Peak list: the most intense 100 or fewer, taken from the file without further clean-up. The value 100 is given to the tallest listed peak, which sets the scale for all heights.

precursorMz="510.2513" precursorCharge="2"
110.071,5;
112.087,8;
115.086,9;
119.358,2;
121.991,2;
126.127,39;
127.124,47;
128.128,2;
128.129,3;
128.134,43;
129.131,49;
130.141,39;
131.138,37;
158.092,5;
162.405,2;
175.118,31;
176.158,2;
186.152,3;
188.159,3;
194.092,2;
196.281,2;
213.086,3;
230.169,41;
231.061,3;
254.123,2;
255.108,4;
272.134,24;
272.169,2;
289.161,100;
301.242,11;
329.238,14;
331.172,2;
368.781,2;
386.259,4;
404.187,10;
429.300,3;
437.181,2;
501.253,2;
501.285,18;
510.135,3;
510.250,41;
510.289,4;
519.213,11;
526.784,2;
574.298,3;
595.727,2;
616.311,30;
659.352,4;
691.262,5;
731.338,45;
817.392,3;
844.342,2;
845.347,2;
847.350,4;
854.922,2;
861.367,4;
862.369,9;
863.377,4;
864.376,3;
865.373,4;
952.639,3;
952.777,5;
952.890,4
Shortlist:
1. (+229.16)-VGDDDNR	0.99
PTMs: a TMT 6/10/11-plex tag on the N-terminus
Elemental formula: C37[13C]4H67N12[15N]O17
Mass error: -0.2 ppm
Intensity explained: 85%
Bonds covered: 6 of 6
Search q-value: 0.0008
Order not shown by the fragments: none
Peak labels: imm(R-NH3) = 112.087; tag reporter = 126.127; tag reporter = 127.124; tag reporter = 128.128; tag reporter = 128.129; tag reporter = 128.134; tag reporter = 129.131; tag reporter = 130.141; tag reporter = 131.138; y1-NH3 = 158.092; y1 = 175.118; intact tag = 230.169; internal-DD = 231.061; y2-NH3 = 272.134; y2 = 289.161; a1 = 301.242; b1 = 329.238; b2 = 386.259; y3 = 404.187; b3 = 501.285; p²⁺ = 510.250; y4 = 519.213; b4 = 616.311; y6 = 691.262; b5 = 731.338

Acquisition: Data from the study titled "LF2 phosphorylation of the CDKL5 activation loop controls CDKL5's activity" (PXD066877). The biological source of the sample is Chlamydomonas reinhardtii. Recorded for this sample: method: TMT 6-plex, Q Exactive Plus. Digested with trypsin. Fragmentation: HCD.